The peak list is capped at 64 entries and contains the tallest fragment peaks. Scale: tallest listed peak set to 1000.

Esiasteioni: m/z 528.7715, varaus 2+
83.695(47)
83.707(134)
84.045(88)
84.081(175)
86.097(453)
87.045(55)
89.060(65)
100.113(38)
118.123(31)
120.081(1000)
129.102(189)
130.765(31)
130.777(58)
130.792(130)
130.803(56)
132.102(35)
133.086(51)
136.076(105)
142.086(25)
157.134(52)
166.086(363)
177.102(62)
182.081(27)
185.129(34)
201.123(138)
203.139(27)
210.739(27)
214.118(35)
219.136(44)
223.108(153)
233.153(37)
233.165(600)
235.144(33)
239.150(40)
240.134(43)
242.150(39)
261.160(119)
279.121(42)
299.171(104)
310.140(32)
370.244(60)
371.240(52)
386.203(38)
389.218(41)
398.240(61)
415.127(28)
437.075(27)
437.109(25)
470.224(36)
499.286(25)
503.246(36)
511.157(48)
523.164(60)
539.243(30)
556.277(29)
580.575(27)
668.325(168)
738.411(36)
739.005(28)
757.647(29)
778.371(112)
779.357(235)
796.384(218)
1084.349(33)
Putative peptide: FLQKETSGF
How sure: 99%
Calculated monoisotopic mass: 1055.5288 Da; Precursor mass error: -0.3 ppm; Matched intensity: 62%; Bond coverage: 5 of 8; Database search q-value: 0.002; Protein's organism: Homo sapiens; Neutral mass: 1055.528 Da; Order not fixed by the main ion series: F1-L2, K4-T6
Peaks accounted for: immonium E-H2O 84.045; immonium K-NH3 84.081; immonium L/I 86.097; immonium F 120.081; y1+ 166.086; y2+ 223.108; a2+ 233.165; int(LQ) 242.150; b2+ 261.160; y3+ 310.140; int(LQK) 370.244; int(QKE) 386.203; b3+ 389.218; int(LQKE) 499.286; y6+ 668.325; y7-H2O+ 778.371; y7-NH3+ 779.357; y7+ 796.384

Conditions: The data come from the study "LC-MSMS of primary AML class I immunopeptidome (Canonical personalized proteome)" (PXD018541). Material from Homo sapiens was analysed. The sample: material: leukemic blasts; clinical group: acute myeloid leukemia; extract: MHC class I peptides. Was there a digestion step? No, the peptides were measured without protease treatment. Instrument: Q Exactive HF.